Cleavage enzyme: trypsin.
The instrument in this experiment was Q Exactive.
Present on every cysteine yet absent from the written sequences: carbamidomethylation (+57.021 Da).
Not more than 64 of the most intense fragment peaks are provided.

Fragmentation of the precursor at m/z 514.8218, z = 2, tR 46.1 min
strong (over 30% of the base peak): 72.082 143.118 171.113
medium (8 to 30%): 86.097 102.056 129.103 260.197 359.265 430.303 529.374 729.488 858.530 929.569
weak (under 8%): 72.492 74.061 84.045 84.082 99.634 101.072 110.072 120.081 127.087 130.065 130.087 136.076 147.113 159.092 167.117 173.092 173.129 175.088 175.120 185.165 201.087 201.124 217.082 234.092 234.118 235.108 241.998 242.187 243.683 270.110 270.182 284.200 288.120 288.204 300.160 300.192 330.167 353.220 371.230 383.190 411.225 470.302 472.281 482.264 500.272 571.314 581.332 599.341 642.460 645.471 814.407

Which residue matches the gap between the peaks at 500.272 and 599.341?
Between the peaks lies a gap of 99.069, matching valine (V), for which the residue mass is 99.068.

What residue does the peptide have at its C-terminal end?
Lysine [K].

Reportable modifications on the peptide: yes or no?
The answer is no.

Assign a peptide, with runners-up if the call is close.
* VAESLVAVLK (confidence 99%)

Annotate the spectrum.
147.113 → y1
260.197 → y2
359.265 → y3
430.303 → y4
529.374 → y5
642.460 → y6
729.488 → y7
858.530 → y8
929.569 → y9
171.113 → b2
500.272 → b5
599.341 → b6
129.103 → y1-H2O
130.087 → y1-NH3
242.187 → y2-H2O
482.264 → b5-H2O
581.332 → b6-H2O
143.118 → a2
173.092 → internal-AE-CO
173.129 → internal-SL-CO
201.087 → internal-AE
201.124 → internal-SL
217.082 → internal-ES
270.110 → internal-AES-H2O
270.182 → internal-VAV
284.200 → internal-LVA
288.120 → internal-AES
300.192 → internal-SLV
330.167 → internal-ESL
371.230 → internal-SLVA
72.082 → immonium V
84.045 → immonium E-H2O
84.082 → immonium K-NH3
86.097 → immonium L/I
102.056 → immonium E

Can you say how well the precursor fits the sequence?
A theoretical m/z of 514.8211 puts the error at +1.3 ppm.